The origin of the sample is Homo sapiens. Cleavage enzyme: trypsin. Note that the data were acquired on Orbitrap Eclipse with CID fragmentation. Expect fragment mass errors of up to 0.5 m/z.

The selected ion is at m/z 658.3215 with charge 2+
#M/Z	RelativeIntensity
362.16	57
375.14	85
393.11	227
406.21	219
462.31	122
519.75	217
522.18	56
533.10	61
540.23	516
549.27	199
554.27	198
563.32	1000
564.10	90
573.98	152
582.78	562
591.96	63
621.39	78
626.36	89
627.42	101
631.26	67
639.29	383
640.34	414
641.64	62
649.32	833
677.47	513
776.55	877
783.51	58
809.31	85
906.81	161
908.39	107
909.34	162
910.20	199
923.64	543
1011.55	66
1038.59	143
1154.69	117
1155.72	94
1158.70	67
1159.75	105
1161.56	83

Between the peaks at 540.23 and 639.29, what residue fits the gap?
Gap: 99.06 | Match: valine (V) | Residue mass: 99.07

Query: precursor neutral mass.
1314.628 Da, calculated as (m/z − 1.00728) × 2.

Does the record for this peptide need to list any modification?
Yes. The peptide carries the following: a TMTpro tag on the N-terminus and oxidation on M6.

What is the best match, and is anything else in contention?
[+304.2071]-TTGIVM[+15.9949]DSGD
Confidence in the match: almost certain

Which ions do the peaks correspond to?
393.11  y4
540.23  y5
639.29  y6
809.31  y8
406.21  b1
677.47  b4
776.55  b5
923.64  b6
1038.59  b7
375.14  y4-H2O
522.18  y5-H2O
621.39  y6-H2O
1154.69  a9
649.32  prec-H2O 2+

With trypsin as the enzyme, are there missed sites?
No site was missed.

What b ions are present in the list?
b1, b4, b5, b6 and b7.

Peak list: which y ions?
y4, y5, y6 and y8.